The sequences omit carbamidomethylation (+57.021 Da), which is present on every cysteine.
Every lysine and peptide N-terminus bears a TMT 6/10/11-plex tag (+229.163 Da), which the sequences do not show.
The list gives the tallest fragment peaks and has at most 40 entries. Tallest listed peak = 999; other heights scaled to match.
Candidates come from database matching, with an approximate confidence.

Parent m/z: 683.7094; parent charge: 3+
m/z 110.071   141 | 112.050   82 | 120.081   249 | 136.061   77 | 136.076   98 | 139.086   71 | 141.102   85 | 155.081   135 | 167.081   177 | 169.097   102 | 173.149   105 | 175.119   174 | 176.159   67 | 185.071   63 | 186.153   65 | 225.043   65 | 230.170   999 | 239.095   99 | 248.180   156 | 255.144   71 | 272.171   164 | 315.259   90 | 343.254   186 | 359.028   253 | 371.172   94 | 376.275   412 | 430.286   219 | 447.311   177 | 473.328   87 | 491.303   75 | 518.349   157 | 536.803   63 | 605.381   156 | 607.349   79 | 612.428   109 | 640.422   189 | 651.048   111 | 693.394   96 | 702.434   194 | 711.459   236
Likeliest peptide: LSPIAPAPGFS[Phospho]PSAAK
Posterior probability: 99%
Modified residues: phosphorylation on S11
Elemental formula: C86[13C]8H152N19[15N]2O27P
Mass error: -2.4 ppm
Matched intensity: 57%
Bond coverage: 9 of 15
Protein match: Krueppel-like factor 10 (KLF10, Q13118)
Organism: Homo sapiens
Order taken from the database: P3-I4, P6-S11
Fragment assignments:
m/z 110.071   141 <unassigned> | 112.050   82 <unassigned> | 120.081   249 <Imm-F> | 136.061   77 <unassigned> | 136.076   98 <unassigned> | 139.086   71 <unassigned> | 141.102   85 <unassigned> | 155.081   135 <unassigned> | 167.081   177 <unassigned> | 169.097   102 <unassigned> | 173.149   105 <unassigned> | 175.119   174 <unassigned> | 176.159   67 <unassigned> | 185.071   63 <unassigned> | 186.153   65 <unassigned> | 225.043   65 <unassigned> | 230.170   999 <whole tag> | 239.095   99 <unassigned> | 248.180   156 <unassigned> | 255.144   71 <unassigned> | 272.171   164 <unassigned> | 315.259   90 <a1> | 343.254   186 <b1> | 359.028   253 <unassigned> | 371.172   94 <unassigned> | 376.275   412 <y1> | 430.286   219 <b2> | 447.311   177 <y2> | 473.328   87 <unassigned> | 491.303   75 <unassigned> | 518.349   157 <y3> | 536.803   63 <y9-H3PO4 2+> | 605.381   156 <y4> | 607.349   79 <unassigned> | 612.428   109 <a4> | 640.422   189 <b4> | 651.048   111 <precursor-H3PO4 3+> | 693.394   96 <unassigned> | 702.434   194 <y5> | 711.459   236 <b5>

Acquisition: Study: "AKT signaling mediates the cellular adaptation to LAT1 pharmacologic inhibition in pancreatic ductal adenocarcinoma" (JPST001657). The sample analysed here came from Homo sapiens. Protease used: trypsin. MS/MS acquired on Q Exactive.